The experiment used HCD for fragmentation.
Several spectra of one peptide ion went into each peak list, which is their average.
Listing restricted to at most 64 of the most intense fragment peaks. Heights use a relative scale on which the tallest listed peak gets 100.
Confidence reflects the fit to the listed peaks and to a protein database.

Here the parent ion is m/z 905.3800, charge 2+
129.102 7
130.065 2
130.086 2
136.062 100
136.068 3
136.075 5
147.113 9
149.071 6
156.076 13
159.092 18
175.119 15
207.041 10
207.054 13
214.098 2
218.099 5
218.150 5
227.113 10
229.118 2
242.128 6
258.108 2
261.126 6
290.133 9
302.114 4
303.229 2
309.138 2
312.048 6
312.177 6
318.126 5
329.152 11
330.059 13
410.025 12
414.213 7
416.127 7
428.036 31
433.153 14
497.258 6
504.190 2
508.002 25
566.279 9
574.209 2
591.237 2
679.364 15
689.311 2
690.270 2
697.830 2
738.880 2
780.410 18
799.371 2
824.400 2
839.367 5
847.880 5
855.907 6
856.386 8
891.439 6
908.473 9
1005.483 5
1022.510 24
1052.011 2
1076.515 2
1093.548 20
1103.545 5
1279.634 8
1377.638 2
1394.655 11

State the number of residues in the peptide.
14 residues long.

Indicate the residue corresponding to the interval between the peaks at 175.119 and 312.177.
They sit 137.058 apart, and that matches histidine (H) (residue mass 137.059).

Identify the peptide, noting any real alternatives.
* WMDWANQTLS[Phospho]NAHR - near certain

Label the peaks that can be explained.
175.119 [y1] | 312.177 [y2] | 497.258 [y4] | 689.311 [y11²⁺] | 318.126 [b2] | 433.153 [b3] | 690.270 [b5] | 566.279 [y5-H3PO4] | 679.364 [y6-H3PO4] | 780.410 [y7-H3PO4] | 908.473 [y8-H3PO4] | 1022.510 [y9-H3PO4] | 1093.548 [y10-H3PO4] | 1279.634 [y11-H3PO4] | 1394.655 [y12-H3PO4] | 697.830 [y12-H3PO4²⁺] | 290.133 [a2] | 856.386 [precursor-H3PO4²⁺] | 504.190 [internal MDWA] | 159.092 [imm(W)]

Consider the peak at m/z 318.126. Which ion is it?
The peak at m/z 318.126 is assigned to b2, which represents the first 2 residues (WM), charge 1+.

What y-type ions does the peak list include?
y1, y2, y4 and y11.

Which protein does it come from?
Glutathione S-transferase GstB (gstB, P0ACA7), residues 98 to 111.